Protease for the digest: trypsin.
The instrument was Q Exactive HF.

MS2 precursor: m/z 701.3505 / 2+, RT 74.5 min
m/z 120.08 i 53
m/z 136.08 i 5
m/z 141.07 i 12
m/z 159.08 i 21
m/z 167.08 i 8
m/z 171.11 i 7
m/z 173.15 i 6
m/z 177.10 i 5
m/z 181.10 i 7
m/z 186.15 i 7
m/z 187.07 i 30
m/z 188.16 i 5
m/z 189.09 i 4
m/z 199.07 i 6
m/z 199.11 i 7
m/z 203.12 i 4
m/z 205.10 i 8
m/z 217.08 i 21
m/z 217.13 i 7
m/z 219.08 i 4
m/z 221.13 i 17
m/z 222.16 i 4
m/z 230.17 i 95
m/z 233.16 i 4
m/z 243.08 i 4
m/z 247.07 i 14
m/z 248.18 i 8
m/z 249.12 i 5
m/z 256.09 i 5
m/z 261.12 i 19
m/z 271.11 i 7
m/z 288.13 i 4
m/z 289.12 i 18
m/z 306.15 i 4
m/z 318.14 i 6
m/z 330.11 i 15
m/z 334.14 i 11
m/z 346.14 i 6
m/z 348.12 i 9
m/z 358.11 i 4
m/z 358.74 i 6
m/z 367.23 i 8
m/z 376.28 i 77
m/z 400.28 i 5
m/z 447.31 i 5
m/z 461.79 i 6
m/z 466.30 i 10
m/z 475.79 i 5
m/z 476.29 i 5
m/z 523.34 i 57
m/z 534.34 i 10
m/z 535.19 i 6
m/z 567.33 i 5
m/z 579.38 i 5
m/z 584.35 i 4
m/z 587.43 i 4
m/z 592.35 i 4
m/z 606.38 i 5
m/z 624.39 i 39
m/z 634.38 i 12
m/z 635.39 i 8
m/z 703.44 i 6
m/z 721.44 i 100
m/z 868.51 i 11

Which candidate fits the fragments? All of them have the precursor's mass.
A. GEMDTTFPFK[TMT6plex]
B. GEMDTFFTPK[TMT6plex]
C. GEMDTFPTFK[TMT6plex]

Answer: C, GEMDTFPTFK[TMT6plex].

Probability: 99%
Fragment assignments:
imm F	120.08
a2	159.08
PT-CO internal	171.11
PT-H2O internal	181.10
b2	187.07
DT-CO internal	189.09
DT-H2O internal	199.07
PT internal	199.11
DT internal	217.08
MD-CO internal	219.08
TF-CO internal	221.13
tag ion	230.17
MD internal	247.07
TF internal	249.12
MDT-H2O internal	330.11
MDT internal	348.12
y1	376.28
y2	523.34
y3-H2O	606.38
y3	624.39
y4-H2O	703.44
y4	721.44
y5	868.51